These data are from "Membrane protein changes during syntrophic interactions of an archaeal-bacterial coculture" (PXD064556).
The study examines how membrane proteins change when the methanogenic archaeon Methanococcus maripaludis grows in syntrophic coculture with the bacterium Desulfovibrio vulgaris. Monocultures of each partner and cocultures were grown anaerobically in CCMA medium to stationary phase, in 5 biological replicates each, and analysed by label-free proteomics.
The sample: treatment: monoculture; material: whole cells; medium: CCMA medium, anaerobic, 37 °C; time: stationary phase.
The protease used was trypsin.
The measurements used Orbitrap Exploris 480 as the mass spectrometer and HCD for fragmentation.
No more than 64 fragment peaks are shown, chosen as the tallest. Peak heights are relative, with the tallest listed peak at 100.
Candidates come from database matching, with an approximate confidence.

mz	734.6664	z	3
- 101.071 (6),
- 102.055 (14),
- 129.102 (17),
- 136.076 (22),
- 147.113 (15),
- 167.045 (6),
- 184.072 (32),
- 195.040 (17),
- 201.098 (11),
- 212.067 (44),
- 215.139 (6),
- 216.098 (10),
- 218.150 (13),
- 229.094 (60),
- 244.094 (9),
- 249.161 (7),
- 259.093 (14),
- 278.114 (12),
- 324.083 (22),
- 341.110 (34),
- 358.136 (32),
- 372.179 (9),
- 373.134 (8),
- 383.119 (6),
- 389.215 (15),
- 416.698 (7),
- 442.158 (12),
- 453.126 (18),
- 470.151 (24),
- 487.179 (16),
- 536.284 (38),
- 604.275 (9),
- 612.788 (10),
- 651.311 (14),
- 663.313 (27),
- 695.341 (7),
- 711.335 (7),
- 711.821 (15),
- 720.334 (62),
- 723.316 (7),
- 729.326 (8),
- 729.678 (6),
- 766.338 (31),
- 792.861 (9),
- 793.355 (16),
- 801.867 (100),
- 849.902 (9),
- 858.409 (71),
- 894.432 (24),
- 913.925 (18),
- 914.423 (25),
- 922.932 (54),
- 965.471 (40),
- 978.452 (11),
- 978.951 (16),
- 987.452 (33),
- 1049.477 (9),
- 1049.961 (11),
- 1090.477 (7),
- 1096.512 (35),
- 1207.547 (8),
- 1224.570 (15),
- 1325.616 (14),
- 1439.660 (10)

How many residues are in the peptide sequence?
It contains 19 residues.

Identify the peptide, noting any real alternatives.
NNEELYNTQMAKDDFGNAK, probability 0.99

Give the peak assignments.
immonium Q: 101.07
immonium E: 102.06
y1-H2O: 129.10
immonium Y: 136.08
y1: 147.11
a2: 201.10
b2-NH3: 212.07
internal NT: 216.10
y2: 218.15
b2: 229.09
internal NE: 244.09
internal EE: 259.09
internal YN: 278.11
b3-NH3: 341.11
b3: 358.14
internal EEL: 372.18
internal NEE: 373.13
y4: 389.22
b4-NH3: 470.15
b4: 487.18
y5: 536.28
y11-NH3++: 604.28
y11++: 612.79
y6: 651.31
y12++: 663.31
y13-H2O++: 711.34
y13-NH3++: 711.82
y13++: 720.33
y7: 766.34
y14-H2O++: 792.86
y14-NH3++: 793.36
y14++: 801.87
y15-NH3++: 849.90
y15++: 858.41
y8: 894.43
y16-H2O++: 913.93
y16-NH3++: 914.42
y16++: 922.93
y9: 965.47
y17-H2O++: 978.45
y17-H2O++ 13C: 978.95
y17++: 987.45
y10: 1096.51
y11-NH3: 1207.55
y11: 1224.57
y12: 1325.62
y13: 1439.66